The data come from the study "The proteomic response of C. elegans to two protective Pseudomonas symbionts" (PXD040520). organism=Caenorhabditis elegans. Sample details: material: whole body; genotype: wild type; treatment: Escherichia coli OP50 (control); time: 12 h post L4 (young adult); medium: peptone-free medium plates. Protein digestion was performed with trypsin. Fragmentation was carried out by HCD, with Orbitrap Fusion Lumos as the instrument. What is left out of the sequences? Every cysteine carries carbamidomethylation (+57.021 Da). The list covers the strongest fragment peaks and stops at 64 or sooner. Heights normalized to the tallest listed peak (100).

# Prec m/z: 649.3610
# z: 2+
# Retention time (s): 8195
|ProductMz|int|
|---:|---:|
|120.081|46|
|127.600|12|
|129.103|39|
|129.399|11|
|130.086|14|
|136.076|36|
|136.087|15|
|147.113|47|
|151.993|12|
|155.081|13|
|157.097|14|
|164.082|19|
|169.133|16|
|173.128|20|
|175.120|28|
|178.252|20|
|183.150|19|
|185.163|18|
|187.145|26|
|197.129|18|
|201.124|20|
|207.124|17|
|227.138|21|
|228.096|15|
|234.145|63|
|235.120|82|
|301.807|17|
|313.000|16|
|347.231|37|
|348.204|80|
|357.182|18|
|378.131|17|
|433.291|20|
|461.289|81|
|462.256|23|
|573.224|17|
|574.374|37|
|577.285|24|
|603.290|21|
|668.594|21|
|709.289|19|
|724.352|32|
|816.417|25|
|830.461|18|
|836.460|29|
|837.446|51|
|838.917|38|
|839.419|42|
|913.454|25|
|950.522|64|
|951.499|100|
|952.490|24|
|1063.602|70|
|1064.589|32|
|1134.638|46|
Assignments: 951.499 = b(8) | 235.120 = b(2) | 461.289 = b(4) | 348.204 = b(3) | 1063.602 = y(9) | 950.522 = y(8) | 234.145 = y(2) | 837.446 = y(7) | 147.113 = y(1) | 120.081 = imm. F | 1134.638 = y(10) | 129.103 = y(1)-H2O | 574.374 = b(5) | 347.231 = y(3) | 724.352 = y(6) | 1064.589 = b(9) | 836.460 = b(7) | 577.285 = y(5) | 462.256 = y(4) | 433.291 = a(4) | 173.128 = internal-LS-CO | 201.124 = internal-LS | 164.082 = b(1) | 207.124 = a(2) | 378.131 = internal-FDD | 136.087 = a(1) | 130.086 = y(1)-NH3
Peptide call: (+26)-HALIIFDDLSK - 0.90
PTMs: an acetaldehyde adduct on the N-terminus; Theoretical neutral mass: 1296.7078 Da; Error: -0.3 ppm; Bonds covered: 10 of 10; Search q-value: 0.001; Neutral mass: 1296.707 Da; Order not shown by the fragments: none